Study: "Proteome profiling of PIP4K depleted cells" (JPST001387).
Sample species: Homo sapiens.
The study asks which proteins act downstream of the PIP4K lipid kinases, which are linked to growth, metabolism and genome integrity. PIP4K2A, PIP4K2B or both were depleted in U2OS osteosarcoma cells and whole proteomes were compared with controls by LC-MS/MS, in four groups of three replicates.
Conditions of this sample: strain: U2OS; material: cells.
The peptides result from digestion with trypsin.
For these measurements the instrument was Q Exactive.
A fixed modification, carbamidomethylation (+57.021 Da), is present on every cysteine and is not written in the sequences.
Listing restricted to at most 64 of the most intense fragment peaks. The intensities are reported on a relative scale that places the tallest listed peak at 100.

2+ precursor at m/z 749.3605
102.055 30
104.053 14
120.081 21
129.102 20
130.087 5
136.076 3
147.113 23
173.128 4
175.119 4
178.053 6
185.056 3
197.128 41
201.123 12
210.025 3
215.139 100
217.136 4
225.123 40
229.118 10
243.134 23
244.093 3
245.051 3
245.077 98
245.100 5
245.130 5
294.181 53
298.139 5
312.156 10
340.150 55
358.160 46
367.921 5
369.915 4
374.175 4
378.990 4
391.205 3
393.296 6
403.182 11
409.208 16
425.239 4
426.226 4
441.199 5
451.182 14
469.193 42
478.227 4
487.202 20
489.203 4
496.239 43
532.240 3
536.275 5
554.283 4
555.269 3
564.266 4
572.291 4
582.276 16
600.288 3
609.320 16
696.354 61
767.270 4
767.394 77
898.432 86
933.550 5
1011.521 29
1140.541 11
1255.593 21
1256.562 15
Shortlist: {"ELDELMASLSDFK": 0.99}
Modified residues: none
Calculated mass: 1496.7069 Da
Mass error: -0.3 ppm
Share of listed intensity explained: 84%
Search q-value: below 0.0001
Organism: Homo sapiens
Neutral mass: 1496.706 Da
Peak assignments: [(102.055, "a1"), (104.053, "M immonium"), (120.081, "F immonium"), (129.102, "y1-H2O"), (130.087, "y1-NH3"), (147.113, "y1"), (173.128, "int(SL-CO)"), (201.123, "int(SL)"), (215.139, "a2"), (217.136, "int(LM-CO)"), (225.123, "b2-H2O"), (229.118, "int(LD)"), (243.134, "b2"), (245.077, "int(DE)"), (245.130, "int(LM)"), (294.181, "y2"), (340.150, "b3-H2O"), (358.160, "b3"), (374.175, "int(ELM)"), (403.182, "int(SLSD)"), (409.208, "y3"), (469.193, "b4-H2O"), (478.227, "y4-H2O"), (487.202, "b4"), (489.203, "int(DELM)"), (496.239, "y4"), (572.291, "a5"), (582.276, "b5-H2O"), (600.288, "b5"), (609.320, "y5"), (696.354, "y6"), (767.394, "y7"), (898.432, "y8"), (1011.521, "y9"), (1255.593, "y11")]